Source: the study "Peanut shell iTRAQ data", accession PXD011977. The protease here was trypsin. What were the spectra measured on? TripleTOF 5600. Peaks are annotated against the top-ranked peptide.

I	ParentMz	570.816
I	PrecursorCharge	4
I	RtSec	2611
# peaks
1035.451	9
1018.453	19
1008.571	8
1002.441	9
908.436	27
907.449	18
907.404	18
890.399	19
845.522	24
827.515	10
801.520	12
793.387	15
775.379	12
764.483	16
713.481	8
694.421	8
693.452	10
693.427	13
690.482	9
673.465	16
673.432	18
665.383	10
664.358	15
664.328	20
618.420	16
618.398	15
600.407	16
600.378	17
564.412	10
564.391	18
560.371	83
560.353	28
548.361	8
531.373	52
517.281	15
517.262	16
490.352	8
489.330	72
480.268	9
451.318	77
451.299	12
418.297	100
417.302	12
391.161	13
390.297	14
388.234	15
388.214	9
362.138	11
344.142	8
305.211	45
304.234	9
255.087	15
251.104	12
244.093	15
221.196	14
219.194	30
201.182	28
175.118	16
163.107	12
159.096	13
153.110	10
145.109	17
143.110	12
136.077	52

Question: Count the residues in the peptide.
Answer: Residue count: 14.

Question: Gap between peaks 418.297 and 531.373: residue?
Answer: The spacing comes out at 113.076. That corresponds to leucine or isoleucine (L/I), residue mass 113.084.

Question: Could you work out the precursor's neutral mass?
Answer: Take the m/z, subtract 1.00728, multiply what remains by 4, and you get 2279.235 Da.

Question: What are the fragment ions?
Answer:
- immonium Y, 136.08
- cleaved tag, 305.21
- a1, 390.30
- b1, 418.30
- y1, 451.32
- b2, 531.37
- y2, 564.41
- b3-H2O, 600.41
- b3, 618.42
- y3, 693.45
- b4-H2O, 713.48
- y4, 764.48
- y10++, 775.38
- b5-H2O, 827.52

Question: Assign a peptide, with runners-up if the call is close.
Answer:
- (+304.21)-ILSLNYEDYTAEIK(+304.21) [confident]

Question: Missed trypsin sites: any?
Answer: It has none.

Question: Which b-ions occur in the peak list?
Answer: b1, b2 and b3.

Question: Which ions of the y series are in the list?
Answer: y1, y2, y3, y4 and y10.